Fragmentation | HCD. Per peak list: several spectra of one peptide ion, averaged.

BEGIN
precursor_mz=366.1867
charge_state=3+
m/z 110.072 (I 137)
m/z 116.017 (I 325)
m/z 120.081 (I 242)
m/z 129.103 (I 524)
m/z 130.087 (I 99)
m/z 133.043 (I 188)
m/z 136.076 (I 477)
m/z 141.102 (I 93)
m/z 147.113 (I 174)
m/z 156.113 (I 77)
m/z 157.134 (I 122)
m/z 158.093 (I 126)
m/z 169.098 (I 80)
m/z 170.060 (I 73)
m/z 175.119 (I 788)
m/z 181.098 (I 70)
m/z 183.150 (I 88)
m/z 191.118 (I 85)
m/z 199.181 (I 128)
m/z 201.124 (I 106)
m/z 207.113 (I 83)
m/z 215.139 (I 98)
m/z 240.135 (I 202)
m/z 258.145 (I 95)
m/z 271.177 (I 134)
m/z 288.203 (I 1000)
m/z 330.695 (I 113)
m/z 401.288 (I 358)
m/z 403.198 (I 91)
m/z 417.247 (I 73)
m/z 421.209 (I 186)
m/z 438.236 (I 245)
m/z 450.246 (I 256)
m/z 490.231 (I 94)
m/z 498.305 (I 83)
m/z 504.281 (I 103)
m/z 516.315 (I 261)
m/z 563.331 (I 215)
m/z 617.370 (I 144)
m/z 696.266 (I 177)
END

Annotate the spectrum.
175.12 is y1 +R, 288.20 is y2 +L, 401.29 is y3 +L, 516.32 is y4 +D, 258.15 is b2 +KE, 421.21 is b3 +Y, 696.27 is b5 +C(+57.02)D, 158.09 is y1-NH3, 271.18 is y2-NH3, 498.31 is y4-H2O, 240.14 is b2-H2O, 403.20 is b3-H2O, 133.04 is Imm-C(cam), 136.08 is Imm-Y

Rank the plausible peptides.
KEYC(+57.02)DLLR
Confidence: 0.99

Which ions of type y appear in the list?
y1, y2, y3 and y4.

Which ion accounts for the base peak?
The annotation at m/z 288.203 is y2, which stands for the last 2 residues (LR), charge 1+.

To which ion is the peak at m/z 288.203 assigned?
m/z 288.203 = y2; the last 2 residues (LR), charge 1+.